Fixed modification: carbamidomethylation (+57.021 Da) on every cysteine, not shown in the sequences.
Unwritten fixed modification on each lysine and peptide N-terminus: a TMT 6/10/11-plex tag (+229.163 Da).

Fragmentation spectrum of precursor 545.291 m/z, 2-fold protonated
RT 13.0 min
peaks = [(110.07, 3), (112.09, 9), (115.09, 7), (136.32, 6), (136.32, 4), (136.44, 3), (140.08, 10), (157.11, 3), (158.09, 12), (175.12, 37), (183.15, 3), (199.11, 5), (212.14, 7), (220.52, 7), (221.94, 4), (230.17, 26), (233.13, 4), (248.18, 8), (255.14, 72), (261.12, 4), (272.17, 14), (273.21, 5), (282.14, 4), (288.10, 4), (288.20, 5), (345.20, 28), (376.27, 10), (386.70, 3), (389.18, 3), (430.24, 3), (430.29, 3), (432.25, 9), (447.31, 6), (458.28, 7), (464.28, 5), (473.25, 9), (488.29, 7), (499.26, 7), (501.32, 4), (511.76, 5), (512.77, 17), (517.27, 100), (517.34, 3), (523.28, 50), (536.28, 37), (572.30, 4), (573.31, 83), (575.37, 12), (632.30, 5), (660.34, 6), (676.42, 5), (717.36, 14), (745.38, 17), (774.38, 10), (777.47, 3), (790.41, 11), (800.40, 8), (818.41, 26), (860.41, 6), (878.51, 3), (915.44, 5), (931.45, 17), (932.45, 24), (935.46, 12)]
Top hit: DLDSGTPR (prob. 0.99)
Molecular formula: C42[13C]4H77N12[15N]O17; Theoretical neutral mass: 1088.5665 Da; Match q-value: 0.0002; Precursor neutral mass: 1088.567 Da; Residues whose order the peaks leave open: none
Fragment matches:
517.27 y5
573.31 b3
255.14 y2-NH3
175.12 y1
536.28 parent-H2O++
345.20 b1
230.17 cleaved tag
818.41 b6
745.38 y7
717.36 b5
272.17 y2
158.09 y1-NH3
790.41 a6
112.09 imm(R-NH3)
800.40 b6-H2O
499.26 y5-H2O
458.28 b2
660.34 b4
632.30 y6
199.11 internal-TP
157.11 y1-H2O
430.29 a2
430.24 y4

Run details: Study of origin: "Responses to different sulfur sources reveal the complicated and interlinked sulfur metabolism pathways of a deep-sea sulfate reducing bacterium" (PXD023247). The sample originates from Oceanidesulfovibrio marinus. Recorded for this sample: run type: fraction series; strain: CS1; material: cells. The proteins underwent trypsin digestion. Acquisition details: instrument Q Exactive Plus, fragmentation HCD.